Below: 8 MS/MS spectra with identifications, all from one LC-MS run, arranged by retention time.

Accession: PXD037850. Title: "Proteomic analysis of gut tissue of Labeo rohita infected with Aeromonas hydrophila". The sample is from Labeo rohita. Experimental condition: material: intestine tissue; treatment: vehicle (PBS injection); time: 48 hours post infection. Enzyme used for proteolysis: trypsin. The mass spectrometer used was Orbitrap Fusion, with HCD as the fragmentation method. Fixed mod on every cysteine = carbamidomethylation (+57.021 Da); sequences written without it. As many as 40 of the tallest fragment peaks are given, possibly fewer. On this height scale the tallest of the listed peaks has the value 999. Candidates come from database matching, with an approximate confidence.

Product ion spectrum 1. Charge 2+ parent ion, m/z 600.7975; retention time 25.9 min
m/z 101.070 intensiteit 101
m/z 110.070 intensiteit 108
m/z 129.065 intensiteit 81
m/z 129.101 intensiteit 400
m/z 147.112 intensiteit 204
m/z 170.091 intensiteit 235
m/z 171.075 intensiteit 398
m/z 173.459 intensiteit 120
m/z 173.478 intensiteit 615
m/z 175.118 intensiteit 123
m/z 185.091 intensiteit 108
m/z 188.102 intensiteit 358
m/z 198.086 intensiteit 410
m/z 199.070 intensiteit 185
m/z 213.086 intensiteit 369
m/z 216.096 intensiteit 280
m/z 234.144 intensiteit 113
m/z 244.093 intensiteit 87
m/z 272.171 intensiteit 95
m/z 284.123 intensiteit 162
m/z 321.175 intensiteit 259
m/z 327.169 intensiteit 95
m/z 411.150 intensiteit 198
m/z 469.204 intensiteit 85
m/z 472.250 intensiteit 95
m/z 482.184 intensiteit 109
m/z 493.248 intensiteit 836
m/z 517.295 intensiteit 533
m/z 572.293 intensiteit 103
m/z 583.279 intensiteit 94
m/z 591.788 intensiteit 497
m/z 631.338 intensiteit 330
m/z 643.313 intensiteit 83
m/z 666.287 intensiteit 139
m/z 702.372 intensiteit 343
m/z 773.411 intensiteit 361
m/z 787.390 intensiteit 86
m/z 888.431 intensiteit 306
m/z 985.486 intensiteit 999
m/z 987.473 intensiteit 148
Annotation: 147.112 is y1, 234.144 is y2, 321.175 is y3, 517.295 is y5, 631.338 is y6, 702.372 is y7, 773.411 is y8, 888.431 is y9, 985.486 is y10, 493.248 is y10++, 216.096 is b2, 129.101 is y1-H2O, 198.086 is b2-H2O, 199.070 is b2-NH3, 411.150 is b4-NH3, 482.184 is b5-NH3, 666.287 is b7-H2O, 101.070 is a1, 188.102 is a2, 591.788 is prec-H2O++, 185.091 is internal SP, 213.086 is internal PD, 284.123 is internal PDA, 469.204 is internal PDAAN
Peptide candidates:
* QSPDAANPVSSK (0.99)

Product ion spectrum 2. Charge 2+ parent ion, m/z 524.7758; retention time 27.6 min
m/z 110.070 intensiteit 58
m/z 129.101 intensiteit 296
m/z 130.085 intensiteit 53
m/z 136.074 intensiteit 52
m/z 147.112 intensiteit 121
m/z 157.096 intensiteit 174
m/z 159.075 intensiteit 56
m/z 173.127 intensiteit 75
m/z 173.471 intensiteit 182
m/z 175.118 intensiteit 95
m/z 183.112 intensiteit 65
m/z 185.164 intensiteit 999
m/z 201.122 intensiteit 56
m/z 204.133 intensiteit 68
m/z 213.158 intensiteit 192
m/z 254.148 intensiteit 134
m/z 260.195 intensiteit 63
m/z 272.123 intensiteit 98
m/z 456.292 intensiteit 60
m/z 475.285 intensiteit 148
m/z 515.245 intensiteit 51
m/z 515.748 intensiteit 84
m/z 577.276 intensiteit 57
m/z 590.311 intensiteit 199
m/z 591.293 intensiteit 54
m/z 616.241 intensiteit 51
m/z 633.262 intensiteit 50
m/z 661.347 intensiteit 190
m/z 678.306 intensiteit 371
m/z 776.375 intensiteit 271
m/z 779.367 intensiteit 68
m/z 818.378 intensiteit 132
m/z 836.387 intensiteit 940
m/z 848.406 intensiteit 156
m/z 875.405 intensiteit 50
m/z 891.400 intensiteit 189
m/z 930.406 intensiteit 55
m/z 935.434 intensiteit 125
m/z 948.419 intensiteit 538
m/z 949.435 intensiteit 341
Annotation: 147.112 is y1, 204.133 is y2, 577.276 is y5, 779.367 is y7, 836.387 is y8, 213.158 is b2, 129.101 is y1-H2O, 130.085 is y1-NH3, 818.378 is y8-H2O, 185.164 is a2
Peptide candidates:
* VIGTTCNVGK (0.99)

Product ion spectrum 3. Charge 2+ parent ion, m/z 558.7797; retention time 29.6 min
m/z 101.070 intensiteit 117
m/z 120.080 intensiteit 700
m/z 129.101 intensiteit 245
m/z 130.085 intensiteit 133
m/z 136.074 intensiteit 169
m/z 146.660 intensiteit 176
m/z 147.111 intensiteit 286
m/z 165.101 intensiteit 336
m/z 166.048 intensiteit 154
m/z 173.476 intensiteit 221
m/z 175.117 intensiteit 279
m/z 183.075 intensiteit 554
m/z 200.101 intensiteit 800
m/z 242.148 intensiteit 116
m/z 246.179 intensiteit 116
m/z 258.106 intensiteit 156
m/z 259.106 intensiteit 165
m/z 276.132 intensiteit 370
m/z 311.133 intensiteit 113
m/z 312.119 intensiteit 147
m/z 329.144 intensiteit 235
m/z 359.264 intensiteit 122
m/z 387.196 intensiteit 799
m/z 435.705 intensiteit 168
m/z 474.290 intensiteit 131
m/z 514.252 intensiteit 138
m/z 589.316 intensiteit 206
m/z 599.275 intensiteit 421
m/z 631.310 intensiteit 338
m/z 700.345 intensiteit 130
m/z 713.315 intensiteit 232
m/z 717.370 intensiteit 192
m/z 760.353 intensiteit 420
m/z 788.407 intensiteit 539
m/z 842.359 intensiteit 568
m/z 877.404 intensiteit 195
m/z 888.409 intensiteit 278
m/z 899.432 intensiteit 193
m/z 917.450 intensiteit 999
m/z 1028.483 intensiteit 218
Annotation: 147.111 is y1, 246.179 is y2, 359.264 is y3, 474.290 is y4, 589.316 is y5, 717.370 is y6, 788.407 is y7, 917.450 is y8, 200.101 is b2, 329.144 is b3, 129.101 is y1-H2O, 130.085 is y1-NH3, 700.345 is y6-NH3, 899.432 is y8-H2O, 1028.483 is y9-NH3, 514.252 is y9-H2O++, 183.075 is b2-NH3, 311.133 is b3-H2O, 312.119 is b3-NH3, 258.106 is internal QE, 101.070 is imm(Q)
Peptide candidates:
* AQEAQDDLVK (0.99)

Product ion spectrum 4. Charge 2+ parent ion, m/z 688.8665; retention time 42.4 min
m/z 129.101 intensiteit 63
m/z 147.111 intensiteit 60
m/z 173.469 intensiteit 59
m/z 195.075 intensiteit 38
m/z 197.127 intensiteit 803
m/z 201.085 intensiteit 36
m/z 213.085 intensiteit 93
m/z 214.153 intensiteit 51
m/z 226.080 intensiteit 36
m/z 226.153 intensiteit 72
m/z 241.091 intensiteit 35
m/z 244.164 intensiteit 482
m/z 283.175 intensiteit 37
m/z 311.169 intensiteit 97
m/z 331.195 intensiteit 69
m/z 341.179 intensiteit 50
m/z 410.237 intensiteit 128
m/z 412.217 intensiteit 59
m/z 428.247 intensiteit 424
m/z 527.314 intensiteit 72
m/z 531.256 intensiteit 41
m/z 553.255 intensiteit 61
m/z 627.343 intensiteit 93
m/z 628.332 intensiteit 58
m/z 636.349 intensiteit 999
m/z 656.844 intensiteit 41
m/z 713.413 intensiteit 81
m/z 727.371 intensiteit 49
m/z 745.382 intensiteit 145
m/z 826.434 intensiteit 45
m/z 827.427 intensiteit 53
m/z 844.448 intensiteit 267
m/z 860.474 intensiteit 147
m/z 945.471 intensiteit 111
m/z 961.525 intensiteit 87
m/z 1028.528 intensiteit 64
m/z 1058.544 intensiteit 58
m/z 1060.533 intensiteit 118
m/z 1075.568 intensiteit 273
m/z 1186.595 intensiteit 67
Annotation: 147.111 is y1, 244.164 is y2, 331.195 is b3, 428.247 is b4, 527.314 is b5, 129.101 is y1-H2O, 226.153 is y2-H2O, 341.179 is y3-H2O, 410.237 is b4-H2O
Peptide candidates:
* KTTPVTMKMDPK (0.90)

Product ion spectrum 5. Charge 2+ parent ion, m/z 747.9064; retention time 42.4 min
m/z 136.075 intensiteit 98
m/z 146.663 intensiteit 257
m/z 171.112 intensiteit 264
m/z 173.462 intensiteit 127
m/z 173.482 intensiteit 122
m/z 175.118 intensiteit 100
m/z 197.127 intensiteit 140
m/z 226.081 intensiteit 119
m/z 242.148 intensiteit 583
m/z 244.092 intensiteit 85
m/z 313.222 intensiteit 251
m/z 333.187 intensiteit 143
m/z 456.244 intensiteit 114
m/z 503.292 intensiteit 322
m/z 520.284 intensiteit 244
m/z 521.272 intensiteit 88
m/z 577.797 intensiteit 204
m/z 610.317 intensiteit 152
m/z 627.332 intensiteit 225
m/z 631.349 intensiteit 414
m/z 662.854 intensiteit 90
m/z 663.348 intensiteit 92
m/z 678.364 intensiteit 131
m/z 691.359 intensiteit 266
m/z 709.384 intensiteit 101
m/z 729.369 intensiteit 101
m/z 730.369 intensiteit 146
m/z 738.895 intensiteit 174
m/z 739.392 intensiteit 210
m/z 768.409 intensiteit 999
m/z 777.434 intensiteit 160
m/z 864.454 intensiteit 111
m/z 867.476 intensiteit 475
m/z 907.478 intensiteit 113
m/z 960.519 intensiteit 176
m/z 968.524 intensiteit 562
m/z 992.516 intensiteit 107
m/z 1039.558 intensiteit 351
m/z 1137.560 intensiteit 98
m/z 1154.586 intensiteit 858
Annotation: 175.118 is y1, 333.187 is y3, 503.292 is y5, 631.349 is y6, 768.409 is y7, 867.476 is y8, 968.524 is y9, 1039.558 is y10, 520.284 is y10++, 1154.586 is y11, 577.797 is y11++, 627.332 is y12++, 662.854 is y13++, 691.359 is y14++, 171.112 is b2, 242.148 is b3, 456.244 is b5, 864.454 is b9, 992.516 is b10, 1137.560 is y11-NH3, 610.317 is b7-H2O, 709.384 is b8-H2O, 738.895 is prec-H2O++, 739.392 is prec-NH3++
Peptide candidates:
* LGAVDATVHQGLASR (0.99)

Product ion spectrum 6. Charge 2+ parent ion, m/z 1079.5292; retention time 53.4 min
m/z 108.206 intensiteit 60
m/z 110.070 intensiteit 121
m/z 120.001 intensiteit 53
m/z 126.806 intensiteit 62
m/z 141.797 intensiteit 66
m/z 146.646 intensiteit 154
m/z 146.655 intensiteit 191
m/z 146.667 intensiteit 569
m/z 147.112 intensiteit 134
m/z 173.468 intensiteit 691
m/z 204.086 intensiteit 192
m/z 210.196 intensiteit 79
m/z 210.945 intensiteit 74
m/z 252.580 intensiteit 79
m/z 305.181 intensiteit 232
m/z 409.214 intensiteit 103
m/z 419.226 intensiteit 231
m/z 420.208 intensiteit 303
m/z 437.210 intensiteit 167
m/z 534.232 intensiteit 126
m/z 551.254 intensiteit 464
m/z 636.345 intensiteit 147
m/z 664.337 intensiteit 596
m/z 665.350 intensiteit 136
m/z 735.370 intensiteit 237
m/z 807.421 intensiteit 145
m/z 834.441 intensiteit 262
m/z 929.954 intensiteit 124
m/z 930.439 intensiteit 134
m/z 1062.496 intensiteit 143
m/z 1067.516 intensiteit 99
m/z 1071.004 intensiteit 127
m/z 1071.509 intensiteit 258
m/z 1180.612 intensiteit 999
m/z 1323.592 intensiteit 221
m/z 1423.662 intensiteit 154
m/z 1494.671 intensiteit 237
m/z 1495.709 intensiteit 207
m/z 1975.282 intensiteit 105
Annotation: 147.112 is y1, 305.181 is y3, 420.208 is y4, 1423.662 is y13, 929.954 is y17++, 437.210 is b4, 551.254 is b5, 664.337 is b6, 735.370 is b7, 834.441 is b8, 534.232 is b5-NH3, 409.214 is a4, 636.345 is a6, 1071.004 is prec-NH3++, 110.070 is imm(H), 1071.509 is prec-NH3++ iso1
Peptide candidates:
* LGEHNIAVNEGSEQFIDSAK (0.90)

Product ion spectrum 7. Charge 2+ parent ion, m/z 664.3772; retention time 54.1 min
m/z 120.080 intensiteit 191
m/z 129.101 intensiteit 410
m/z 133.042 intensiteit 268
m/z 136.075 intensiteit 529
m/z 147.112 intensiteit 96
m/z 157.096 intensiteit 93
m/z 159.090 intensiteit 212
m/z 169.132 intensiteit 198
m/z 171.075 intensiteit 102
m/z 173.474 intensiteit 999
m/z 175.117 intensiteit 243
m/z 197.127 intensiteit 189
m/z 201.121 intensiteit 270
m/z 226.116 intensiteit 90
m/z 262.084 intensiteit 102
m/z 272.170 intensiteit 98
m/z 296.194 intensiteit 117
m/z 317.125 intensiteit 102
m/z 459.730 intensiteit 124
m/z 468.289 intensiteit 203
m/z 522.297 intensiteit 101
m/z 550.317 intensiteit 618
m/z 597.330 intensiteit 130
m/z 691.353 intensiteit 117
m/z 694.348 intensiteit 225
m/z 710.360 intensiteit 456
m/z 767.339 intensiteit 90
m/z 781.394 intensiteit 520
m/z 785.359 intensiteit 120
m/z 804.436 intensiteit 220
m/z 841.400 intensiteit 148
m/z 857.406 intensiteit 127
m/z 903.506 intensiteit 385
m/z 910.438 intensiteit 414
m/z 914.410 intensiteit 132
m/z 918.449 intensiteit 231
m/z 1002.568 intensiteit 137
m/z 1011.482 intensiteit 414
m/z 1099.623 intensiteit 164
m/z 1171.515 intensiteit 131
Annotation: 147.112 is y1, 691.353 is y6, 804.436 is y7, 903.506 is y8, 1002.568 is y9, 1099.623 is y10, 550.317 is y10++, 129.101 is y1-H2O, 201.121 is a2, 296.194 is internal PVV
Peptide candidates:
* DLPVVLEETGKK (0.99)

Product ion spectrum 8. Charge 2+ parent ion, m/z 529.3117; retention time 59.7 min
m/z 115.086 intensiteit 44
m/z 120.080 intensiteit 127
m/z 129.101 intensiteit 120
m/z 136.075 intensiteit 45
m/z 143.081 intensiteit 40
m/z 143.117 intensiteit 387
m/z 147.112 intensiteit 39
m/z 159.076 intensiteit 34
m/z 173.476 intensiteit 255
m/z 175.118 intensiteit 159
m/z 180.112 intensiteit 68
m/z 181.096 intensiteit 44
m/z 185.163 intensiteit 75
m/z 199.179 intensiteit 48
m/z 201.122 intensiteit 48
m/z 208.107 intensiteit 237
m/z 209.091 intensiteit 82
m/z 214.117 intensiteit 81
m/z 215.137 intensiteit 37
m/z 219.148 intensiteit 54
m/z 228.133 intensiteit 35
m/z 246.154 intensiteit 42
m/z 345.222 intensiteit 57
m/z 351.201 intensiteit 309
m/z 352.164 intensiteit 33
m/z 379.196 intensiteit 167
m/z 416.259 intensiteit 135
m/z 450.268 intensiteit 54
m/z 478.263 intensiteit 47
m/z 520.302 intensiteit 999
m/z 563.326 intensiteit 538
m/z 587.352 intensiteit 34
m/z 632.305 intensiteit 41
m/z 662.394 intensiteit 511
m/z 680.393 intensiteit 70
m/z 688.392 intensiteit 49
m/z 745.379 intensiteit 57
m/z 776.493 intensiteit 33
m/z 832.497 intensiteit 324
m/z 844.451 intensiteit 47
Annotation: 175.118 is y1, 246.154 is y2, 345.222 is y3, 416.259 is y4, 563.326 is y5, 662.394 is y6, 832.497 is y8, 208.107 is b2-H2O, 209.091 is b2-NH3, 379.196 is b4-NH3, 478.263 is b5-NH3, 520.302 is prec-H2O++, 120.080 is imm(F)
Peptide candidates:
* QPGIVFAVAR (0.99)